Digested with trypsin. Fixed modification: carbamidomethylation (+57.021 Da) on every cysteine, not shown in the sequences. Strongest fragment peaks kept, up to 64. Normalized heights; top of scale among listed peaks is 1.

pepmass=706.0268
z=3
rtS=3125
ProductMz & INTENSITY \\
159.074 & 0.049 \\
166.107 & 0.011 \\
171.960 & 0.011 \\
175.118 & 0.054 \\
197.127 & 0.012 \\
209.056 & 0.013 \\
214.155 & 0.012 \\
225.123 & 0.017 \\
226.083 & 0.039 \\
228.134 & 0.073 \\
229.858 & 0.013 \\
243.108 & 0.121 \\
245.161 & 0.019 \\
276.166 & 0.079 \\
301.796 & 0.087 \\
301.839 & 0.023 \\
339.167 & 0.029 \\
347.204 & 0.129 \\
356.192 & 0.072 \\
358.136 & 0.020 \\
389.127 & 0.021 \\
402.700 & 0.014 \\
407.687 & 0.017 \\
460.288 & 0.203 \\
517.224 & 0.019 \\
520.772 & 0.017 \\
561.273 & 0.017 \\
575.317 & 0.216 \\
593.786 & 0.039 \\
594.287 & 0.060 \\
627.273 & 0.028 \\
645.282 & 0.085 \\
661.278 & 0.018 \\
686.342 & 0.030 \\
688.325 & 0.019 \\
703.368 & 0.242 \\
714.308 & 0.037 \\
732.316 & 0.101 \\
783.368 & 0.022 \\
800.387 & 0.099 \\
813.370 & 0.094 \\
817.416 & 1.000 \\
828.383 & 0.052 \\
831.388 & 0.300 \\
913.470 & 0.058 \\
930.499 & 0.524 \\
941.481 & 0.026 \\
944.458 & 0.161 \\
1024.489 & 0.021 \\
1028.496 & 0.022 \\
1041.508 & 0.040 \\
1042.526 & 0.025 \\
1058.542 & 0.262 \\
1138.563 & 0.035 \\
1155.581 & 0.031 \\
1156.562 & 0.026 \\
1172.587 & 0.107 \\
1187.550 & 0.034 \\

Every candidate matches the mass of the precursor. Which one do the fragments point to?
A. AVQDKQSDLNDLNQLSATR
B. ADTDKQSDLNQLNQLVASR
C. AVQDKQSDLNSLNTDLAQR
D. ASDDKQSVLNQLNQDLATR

The answer is D.

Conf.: secure
Fragment matches:
159.074 b2
175.118 y1
228.134 internal-LN
243.108 internal-NQ
276.166 y2
347.204 y3
356.192 internal-LNQ
358.136 internal-NQD
389.127 b4
407.687 b8-NH3++
460.288 y4
517.224 b5
520.772 y9-H2O++
575.317 y5
593.786 b11++
627.273 b6-H2O
645.282 b6
686.342 y6-NH3
703.368 y6
714.308 b7-H2O
732.316 b7
800.387 y7-NH3
813.370 b8-H2O
817.416 y7
831.388 b8
913.470 y8-NH3
930.499 y8
944.458 b9
1058.542 y9
1155.581 y10-NH3
1172.587 y10